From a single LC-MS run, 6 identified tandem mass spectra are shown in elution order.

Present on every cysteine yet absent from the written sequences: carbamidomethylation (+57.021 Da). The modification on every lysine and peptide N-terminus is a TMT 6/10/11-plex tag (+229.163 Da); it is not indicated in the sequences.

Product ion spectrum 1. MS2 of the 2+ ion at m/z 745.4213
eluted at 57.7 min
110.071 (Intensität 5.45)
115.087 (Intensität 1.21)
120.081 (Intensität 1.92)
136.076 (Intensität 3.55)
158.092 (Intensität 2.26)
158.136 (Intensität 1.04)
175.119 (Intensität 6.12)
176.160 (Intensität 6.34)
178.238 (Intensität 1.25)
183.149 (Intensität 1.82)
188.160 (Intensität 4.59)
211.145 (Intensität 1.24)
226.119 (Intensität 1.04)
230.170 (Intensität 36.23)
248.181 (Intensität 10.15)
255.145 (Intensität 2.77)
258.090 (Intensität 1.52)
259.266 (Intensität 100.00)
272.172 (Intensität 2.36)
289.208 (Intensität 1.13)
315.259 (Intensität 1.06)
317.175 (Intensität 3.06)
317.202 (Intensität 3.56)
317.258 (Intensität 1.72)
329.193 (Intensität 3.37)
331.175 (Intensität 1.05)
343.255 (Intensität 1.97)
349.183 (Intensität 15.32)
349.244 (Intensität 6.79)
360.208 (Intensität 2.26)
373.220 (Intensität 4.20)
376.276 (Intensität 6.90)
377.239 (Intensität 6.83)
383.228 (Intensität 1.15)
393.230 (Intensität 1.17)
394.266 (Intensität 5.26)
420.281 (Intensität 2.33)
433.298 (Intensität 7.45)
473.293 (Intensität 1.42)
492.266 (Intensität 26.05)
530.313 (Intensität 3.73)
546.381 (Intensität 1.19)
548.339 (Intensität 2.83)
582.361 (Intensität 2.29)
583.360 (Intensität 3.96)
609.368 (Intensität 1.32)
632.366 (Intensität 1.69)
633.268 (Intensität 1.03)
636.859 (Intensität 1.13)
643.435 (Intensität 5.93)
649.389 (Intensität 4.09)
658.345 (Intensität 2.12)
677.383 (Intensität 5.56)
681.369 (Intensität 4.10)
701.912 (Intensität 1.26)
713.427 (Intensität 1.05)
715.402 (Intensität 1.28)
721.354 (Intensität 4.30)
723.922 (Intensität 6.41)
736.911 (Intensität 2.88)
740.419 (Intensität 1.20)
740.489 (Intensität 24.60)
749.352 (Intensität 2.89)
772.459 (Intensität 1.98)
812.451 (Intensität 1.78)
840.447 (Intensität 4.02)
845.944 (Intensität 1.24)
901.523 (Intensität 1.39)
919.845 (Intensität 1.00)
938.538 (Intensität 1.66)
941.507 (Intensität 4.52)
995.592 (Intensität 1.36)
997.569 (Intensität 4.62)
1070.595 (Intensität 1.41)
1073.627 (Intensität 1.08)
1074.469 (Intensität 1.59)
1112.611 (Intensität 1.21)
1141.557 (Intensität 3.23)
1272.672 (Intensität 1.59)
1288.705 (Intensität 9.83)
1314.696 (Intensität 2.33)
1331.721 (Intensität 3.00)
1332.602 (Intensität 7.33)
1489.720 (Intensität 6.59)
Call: FDPCPPIGK as its M+1 isotope
Reliability: 0.99
Protein: Protein CotJA (cotJA, Q45536)
Location: 20-28
Labelled peaks:
120.08 imm. F
230.17 whole tag
349.24 a1
376.28 y1
377.24 b1
433.30 y2
492.27 b2
546.38 y3
643.44 y4
721.35 a4
740.49 y5
749.35 b4
997.57 y7

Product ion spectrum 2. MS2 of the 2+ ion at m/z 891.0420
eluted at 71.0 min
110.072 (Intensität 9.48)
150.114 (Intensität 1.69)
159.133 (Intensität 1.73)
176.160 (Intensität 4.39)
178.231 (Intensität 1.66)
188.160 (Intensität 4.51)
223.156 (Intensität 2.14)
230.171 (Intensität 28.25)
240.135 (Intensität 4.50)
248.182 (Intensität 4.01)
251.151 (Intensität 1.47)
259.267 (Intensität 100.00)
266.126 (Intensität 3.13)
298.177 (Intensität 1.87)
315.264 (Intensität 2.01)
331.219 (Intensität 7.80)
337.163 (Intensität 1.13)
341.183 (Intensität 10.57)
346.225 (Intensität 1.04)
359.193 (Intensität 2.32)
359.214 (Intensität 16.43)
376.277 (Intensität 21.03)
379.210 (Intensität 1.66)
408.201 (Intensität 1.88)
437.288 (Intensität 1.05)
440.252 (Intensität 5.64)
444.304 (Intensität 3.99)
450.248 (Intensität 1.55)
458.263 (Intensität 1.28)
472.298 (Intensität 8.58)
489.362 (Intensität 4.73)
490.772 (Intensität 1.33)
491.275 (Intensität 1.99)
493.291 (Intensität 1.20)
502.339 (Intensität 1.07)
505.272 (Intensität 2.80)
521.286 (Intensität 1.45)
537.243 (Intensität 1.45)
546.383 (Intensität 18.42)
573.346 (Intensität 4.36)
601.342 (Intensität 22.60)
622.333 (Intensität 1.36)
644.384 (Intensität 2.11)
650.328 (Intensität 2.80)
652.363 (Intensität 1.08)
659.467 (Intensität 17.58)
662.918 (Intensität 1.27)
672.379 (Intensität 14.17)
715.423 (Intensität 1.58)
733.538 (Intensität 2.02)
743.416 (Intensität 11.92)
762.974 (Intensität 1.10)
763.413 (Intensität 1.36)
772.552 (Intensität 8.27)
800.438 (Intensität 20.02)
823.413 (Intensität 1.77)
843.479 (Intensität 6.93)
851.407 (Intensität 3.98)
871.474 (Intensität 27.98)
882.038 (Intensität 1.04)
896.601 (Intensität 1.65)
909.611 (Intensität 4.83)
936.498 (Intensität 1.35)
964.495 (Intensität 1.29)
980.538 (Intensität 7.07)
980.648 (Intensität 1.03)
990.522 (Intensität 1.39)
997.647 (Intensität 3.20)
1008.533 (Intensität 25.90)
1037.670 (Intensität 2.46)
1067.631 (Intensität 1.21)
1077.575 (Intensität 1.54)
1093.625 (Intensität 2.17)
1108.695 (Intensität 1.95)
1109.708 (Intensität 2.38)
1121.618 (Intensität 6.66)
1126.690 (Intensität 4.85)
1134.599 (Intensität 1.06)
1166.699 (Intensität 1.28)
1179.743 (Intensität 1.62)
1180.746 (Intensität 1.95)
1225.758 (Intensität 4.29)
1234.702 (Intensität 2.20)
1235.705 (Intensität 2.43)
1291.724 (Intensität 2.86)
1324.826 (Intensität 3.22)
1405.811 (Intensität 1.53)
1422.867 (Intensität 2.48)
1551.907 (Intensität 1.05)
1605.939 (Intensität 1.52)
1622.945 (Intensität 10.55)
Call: ELEAAGAHILGIK as its M+1 isotope
Reliability: 0.99
Protein: Pyruvate carboxylase (pyc, Q9KWU4)
Location: 700-712
Labelled peaks:
110.07 imm. H
223.16 internal HI-28
230.17 whole tag
251.15 internal HI
266.13 internal GAH
331.22 a1
337.16 internal AGAH
359.21 b1
376.28 y1
379.21 internal GAHI
444.30 a2
472.30 b2
489.36 y2
546.38 y3
573.35 a3
601.34 b3
644.38 a4
659.47 y4
672.38 b4
715.42 a5
743.42 b5
772.55 y5
800.44 b6
843.48 a7
871.47 b7
882.04 p-17^2+
909.61 y6
980.54 a8
980.65 y7
990.52 b8-18
1008.53 b8
1037.67 y8
1093.63 a9
1121.62 b9
1179.74 y10
1180.75 y10 isotope
1234.70 b10
1235.71 b10 isotope
1291.72 b11

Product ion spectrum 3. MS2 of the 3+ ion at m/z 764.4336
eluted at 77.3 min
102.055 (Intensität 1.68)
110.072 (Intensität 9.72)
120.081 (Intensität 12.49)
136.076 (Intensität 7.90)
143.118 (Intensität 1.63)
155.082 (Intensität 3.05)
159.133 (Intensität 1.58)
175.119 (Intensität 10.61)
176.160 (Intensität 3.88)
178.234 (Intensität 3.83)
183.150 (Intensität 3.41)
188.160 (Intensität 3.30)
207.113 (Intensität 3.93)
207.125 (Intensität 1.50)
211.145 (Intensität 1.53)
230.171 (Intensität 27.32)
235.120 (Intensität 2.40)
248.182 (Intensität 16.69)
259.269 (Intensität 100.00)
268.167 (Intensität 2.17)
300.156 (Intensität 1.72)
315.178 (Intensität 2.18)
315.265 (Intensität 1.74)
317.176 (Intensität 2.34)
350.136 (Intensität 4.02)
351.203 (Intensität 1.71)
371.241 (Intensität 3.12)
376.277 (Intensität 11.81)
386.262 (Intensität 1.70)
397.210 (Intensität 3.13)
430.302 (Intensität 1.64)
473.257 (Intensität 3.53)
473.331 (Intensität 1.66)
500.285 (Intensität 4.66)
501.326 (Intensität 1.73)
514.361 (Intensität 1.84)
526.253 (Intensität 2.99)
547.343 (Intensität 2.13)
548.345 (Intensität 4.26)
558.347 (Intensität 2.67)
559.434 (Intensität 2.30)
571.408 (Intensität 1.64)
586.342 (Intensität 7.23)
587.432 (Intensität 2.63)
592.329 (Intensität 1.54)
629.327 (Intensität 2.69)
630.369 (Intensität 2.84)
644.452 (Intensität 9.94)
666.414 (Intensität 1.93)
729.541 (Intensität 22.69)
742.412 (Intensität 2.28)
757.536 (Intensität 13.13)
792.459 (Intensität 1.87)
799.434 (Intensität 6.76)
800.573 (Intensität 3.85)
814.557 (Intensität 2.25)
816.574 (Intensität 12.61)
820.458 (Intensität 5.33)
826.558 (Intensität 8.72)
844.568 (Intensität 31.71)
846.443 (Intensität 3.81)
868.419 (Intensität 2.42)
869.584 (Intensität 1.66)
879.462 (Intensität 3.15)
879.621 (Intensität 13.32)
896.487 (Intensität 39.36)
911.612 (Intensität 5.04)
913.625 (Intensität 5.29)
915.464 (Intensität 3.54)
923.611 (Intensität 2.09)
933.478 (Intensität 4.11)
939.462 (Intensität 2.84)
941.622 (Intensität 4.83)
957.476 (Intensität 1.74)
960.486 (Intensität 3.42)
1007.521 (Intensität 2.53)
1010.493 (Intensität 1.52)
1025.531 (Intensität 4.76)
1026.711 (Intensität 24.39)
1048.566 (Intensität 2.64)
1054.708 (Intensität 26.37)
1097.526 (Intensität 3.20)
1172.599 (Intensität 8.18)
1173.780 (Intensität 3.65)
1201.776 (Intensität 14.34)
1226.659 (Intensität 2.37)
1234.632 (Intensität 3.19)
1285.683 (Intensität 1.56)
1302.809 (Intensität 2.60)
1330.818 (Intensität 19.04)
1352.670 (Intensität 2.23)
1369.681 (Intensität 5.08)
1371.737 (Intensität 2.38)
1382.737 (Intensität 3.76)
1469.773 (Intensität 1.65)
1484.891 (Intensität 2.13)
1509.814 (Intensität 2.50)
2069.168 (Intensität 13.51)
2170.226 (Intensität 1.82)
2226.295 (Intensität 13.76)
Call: KGISPIFEPGLEELM[+15.9949]R as its M+1 isotope
Reliability: 0.98
Protein: UDP-glucose 6-dehydrogenase YwqF (ywqF, P96718)
Location: 41-56
Labelled peaks:
102.06 imm. E
120.08 imm. F
175.12 y1
230.17 whole tag
268.17 internal PGL
300.16 internal GLE
371.24 y3-64
397.21 internal EPGL
500.29 y4-64
526.25 internal PGLEE
559.43 a1
587.43 b1
629.33 y5-64
644.45 b2
729.54 a3
742.41 y6-64
757.54 b3
799.43 y7-64
816.57 a4
826.56 b4-18
844.57 b4
896.49 y8-64
913.63 a5
923.61 b5-18
941.62 b5
960.49 y8
1025.53 y9-64
1026.71 a6
1054.71 b6
1172.60 y10-64
1173.78 a7
1201.78 b7
1285.68 y11-64
1330.82 b8
1382.74 y12-64
1469.77 y13-64
1484.89 b10

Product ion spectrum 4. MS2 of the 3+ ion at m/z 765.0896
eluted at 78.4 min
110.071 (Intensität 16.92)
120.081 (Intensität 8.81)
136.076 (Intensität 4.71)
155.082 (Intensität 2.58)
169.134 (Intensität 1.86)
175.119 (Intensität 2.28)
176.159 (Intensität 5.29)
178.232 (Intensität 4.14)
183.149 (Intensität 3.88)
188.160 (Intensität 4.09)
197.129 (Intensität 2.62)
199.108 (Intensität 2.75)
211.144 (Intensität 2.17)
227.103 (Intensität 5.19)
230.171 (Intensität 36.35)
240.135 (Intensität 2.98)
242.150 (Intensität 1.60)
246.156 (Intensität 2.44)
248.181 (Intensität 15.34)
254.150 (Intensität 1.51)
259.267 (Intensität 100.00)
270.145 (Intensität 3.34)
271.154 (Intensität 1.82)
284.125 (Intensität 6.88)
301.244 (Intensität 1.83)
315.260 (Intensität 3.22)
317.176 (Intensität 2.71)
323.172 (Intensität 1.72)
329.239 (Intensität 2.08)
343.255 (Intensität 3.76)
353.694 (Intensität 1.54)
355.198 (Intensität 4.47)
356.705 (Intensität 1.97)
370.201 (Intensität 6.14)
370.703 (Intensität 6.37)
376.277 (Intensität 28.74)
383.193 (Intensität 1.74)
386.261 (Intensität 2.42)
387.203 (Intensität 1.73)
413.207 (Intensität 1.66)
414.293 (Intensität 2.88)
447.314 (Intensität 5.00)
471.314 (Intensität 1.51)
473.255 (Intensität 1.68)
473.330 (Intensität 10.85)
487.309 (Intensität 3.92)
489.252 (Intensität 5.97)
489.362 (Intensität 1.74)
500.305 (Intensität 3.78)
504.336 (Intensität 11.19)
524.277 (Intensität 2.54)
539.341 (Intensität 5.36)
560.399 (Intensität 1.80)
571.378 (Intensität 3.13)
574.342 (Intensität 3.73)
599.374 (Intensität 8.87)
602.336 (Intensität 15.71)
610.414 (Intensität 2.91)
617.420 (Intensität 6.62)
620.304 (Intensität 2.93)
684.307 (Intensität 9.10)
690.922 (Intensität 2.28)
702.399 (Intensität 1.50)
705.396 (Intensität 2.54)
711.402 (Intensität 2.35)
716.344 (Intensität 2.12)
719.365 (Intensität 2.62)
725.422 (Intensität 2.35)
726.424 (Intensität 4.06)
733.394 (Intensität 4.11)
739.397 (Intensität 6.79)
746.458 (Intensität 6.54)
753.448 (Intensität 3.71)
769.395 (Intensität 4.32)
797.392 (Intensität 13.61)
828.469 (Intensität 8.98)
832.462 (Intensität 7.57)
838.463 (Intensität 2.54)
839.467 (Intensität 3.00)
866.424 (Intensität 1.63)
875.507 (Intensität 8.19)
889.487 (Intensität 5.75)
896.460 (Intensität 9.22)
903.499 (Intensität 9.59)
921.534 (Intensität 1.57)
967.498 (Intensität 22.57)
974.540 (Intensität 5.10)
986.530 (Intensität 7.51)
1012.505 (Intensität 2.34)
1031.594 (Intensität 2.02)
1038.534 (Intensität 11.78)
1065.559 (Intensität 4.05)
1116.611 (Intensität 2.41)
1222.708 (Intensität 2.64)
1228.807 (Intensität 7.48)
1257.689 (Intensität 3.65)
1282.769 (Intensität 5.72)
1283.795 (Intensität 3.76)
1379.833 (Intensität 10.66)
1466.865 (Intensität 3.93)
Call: DGSLHVEPIAGVYWYK as its M+1 isotope
Reliability: 0.99
Protein: Oligopeptide-binding protein OppA (oppA, P24141)
Location: 289-304
Labelled peaks:
110.07 imm. H
136.08 imm. Y
230.17 whole tag
370.20 b5^2+
370.70 b5^2+ isotope
376.28 y1
489.25 b3
539.34 y2
574.34 a4
602.34 b4
711.40 a5
725.42 y3
726.42 y3 isotope
739.40 b5
838.46 b6
839.47 b6 isotope
967.50 b7
974.54 y15^2+

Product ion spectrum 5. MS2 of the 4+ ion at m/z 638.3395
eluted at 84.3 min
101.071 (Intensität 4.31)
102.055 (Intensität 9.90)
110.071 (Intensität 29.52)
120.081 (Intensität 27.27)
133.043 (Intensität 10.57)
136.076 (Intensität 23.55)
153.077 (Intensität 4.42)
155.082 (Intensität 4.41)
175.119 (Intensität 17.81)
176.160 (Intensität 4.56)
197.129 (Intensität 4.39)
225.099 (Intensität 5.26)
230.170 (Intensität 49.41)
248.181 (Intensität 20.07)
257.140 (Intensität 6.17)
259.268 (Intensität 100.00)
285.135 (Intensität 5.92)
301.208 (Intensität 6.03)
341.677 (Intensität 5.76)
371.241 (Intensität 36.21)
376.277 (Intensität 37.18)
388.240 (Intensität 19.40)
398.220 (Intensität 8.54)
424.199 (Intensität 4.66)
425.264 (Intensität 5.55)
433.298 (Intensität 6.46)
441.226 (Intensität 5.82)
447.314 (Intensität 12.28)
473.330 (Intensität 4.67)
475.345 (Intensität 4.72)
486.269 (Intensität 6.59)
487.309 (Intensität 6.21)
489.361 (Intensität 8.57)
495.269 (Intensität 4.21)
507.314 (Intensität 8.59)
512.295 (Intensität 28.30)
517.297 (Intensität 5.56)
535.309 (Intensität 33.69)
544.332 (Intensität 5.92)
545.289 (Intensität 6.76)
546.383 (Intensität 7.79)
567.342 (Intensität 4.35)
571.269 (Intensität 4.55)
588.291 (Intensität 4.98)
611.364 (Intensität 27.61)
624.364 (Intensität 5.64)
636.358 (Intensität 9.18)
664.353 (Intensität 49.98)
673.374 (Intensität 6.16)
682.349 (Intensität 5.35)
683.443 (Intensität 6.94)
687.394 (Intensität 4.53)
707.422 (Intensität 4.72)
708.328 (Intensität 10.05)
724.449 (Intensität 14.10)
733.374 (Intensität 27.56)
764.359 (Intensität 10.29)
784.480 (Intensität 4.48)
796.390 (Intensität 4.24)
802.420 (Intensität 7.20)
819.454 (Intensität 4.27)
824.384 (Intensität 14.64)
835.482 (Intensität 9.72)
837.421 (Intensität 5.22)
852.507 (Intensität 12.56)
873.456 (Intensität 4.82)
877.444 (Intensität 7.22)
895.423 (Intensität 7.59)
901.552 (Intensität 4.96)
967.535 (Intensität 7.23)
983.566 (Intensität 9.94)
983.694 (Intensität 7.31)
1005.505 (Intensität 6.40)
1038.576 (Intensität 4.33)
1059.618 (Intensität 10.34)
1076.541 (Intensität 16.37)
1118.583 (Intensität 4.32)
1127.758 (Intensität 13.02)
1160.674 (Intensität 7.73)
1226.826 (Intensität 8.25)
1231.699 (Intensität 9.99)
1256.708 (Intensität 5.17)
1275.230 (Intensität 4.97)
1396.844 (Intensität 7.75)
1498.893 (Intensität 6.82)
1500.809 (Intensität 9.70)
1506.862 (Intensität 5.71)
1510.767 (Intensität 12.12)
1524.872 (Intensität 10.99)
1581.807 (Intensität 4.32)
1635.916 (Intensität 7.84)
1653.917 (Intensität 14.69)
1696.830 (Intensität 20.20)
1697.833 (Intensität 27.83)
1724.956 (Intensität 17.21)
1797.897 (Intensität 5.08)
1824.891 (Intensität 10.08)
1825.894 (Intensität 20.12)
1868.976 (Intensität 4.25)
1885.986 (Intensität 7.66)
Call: ASFECAEEKADQLVSHLR as its M+2 isotope
Reliability: 0.99
Protein: Putative phosphoesterase YjcG (yjcG, O31629)
Location: 39-56
Labelled peaks:
101.07 imm. Q
102.06 imm. E
110.07 imm. H
120.08 imm. F
133.04 imm. C(cam)
175.12 y1
230.17 whole tag
301.21 b1
388.24 b2
425.26 y3
495.27 y4-17
507.31 a3
512.30 y4
517.30 b3-18
535.31 b3
544.33 internal KAD
611.36 y5
636.36 a4
664.35 b4
673.37 internal EKAD
687.39 internal AEEK
707.42 y6-17
724.45 y6
796.39 a5
824.38 b5
835.48 y7-17
852.51 y7
895.42 b6
967.54 y8
1038.58 y9
1506.86 y11-18
1510.77 b9
1524.87 y11
1581.81 b10
1635.92 y12-18
1653.92 y12
1696.83 b11
1697.83 b11 isotope
1724.96 y13
1824.89 b12
1825.89 b12 isotope

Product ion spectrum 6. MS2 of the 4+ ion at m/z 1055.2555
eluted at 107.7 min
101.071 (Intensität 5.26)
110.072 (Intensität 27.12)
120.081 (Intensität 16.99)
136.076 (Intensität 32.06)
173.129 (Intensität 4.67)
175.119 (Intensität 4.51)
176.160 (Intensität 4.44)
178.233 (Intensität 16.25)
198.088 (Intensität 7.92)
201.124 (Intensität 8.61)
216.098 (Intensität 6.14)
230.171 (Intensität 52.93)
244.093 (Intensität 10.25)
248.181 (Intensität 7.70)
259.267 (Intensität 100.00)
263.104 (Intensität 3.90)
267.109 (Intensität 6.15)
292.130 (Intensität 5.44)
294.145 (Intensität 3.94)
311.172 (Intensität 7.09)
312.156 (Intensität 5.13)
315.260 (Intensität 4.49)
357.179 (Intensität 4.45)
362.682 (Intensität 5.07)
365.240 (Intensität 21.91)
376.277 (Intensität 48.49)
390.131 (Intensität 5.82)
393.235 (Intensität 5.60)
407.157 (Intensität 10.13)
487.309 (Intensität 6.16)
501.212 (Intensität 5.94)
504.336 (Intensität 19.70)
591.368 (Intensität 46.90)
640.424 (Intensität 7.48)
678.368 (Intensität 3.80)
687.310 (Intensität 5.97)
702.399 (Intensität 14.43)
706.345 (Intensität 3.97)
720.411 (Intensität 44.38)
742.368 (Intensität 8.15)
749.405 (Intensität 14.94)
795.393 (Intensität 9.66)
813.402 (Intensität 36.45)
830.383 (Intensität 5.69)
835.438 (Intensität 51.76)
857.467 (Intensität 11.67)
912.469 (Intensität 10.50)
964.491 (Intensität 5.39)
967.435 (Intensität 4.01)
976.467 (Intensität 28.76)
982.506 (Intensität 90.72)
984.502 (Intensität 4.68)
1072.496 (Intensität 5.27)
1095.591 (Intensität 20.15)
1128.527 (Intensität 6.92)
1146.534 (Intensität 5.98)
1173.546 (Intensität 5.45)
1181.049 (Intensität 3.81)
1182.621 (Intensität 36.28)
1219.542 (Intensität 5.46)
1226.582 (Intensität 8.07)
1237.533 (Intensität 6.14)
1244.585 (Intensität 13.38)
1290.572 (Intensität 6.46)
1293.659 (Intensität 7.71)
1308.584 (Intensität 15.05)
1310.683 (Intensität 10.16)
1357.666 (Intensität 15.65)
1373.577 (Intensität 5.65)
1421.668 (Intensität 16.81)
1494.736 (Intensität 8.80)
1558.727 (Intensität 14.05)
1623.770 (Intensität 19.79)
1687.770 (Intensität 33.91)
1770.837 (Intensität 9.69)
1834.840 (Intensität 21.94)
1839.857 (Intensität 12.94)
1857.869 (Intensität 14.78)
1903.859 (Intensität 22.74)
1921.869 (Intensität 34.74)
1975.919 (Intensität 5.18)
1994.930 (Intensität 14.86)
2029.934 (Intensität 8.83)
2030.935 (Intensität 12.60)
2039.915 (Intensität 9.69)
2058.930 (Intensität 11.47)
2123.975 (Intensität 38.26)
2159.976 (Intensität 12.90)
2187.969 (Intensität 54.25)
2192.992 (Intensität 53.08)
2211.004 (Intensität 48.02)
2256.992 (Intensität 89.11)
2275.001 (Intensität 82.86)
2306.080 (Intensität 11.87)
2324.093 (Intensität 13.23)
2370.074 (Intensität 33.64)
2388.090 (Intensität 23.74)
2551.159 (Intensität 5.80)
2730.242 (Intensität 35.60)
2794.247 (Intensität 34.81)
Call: YM[+15.9949]TTAYCTALHEFSHESLYQDIQSIFDESQK as its M+1 isotope
Reliability: 0.99
Protein: Uncharacterized protein YusN (yusN, O32180)
Location: 36-66
Labelled peaks:
101.07 imm. Q
110.07 imm. H
120.08 imm. F
136.08 imm. Y
173.13 internal SL-28
198.09 internal QS-18
201.12 internal SL
216.10 internal QS
230.17 whole tag
244.09 internal QD
263.10 internal FD
267.11 internal HE
292.13 internal YQ
357.18 internal QDI
365.24 a1
376.28 y1
393.24 b1
407.16 internal YQD
487.31 y2-17
501.21 internal HEFS
504.34 y2
591.37 y3
678.37 b4-64
702.40 y4-18
720.41 y4
742.37 b4
749.41 b5-64
795.39 b5-18
813.40 b5
835.44 y5
912.47 b6-64
964.49 y6-18
976.47 b6
982.51 y6
1072.50 b7-64
1095.59 y7
1173.55 b8-64
1182.62 y8
1219.54 b8-18
1226.58 y29^3+
1244.59 b9-64
1290.57 b9-18
1293.66 y9-17
1308.58 b9
1310.68 y9
1357.67 b10-64
1421.67 b10
1494.74 b11-64
1558.73 b11
1623.77 b12-64
1687.77 b12
1770.84 b13-64
1834.84 b13
1857.87 b14-64
1903.86 b14-18
1921.87 b14
1994.93 b15-64
2030.94 a15
2058.93 b15
2123.98 b16-64
2159.98 a16
2187.97 b16
2211.00 b17-64
2256.99 b17-18
2275.00 b17
2324.09 b18-64
2370.07 b18-18
2388.09 b18
2551.16 b19
2730.24 b21-64
2794.25 b21

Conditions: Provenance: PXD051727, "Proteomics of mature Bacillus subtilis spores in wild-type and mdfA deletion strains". The sample under study is from Bacillus subtilis PY79. Sample details: strain: PY79; material: mature spores; extract: high pH reversed-phase peptide fraction; fraction: 5. Cleavage enzyme: trypsin. The instrument was Orbitrap Fusion.